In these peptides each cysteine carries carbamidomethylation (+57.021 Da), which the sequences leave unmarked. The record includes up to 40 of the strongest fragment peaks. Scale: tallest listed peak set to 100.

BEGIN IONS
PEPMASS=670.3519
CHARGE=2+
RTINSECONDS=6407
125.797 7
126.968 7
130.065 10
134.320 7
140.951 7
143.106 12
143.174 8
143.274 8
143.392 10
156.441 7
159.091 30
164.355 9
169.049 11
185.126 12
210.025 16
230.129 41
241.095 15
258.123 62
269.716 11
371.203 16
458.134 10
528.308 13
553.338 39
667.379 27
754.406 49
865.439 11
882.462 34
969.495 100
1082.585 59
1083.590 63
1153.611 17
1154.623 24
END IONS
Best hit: WALSQSNPSALR[Label:13C(6)15N(4)]
Assignment confidence: 99%
Mods: a heavy SILAC label on R12 | Chemical formula: C52[13C]6H92N14[15N]4O18 | Calculated monoisotopic mass: 1338.6920 Da | Error: -2.0 ppm | Matched intensity: 78% | Bond coverage: 8 of 11 | Protein: Transitional endoplasmic reticulum ATPase (VCP, P55072) | Residues: 454-465 | Species: Homo sapiens | Measured neutral mass: 1338.689 Da
What each peak is:
- y1+, 185.126
- y5+, 553.338
- y6+, 667.379
- y7+, 754.406
- y8+, 882.462
- y9+, 969.495
- y10+, 1082.585
- y11+, 1153.611
- b2+, 258.123
- b3+, 371.203
- y8-NH3+, 865.439
- a2+, 230.129
- immonium W, 159.091
- y10+ 13C, 1083.590
- y11+ 13C, 1154.623

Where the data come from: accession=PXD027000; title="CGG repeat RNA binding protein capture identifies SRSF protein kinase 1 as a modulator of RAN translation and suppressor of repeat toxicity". The sample analysed here came from Homo sapiens. The digest was prepared with trypsin. Acquisition details: instrument Orbitrap Fusion, fragmentation HCD.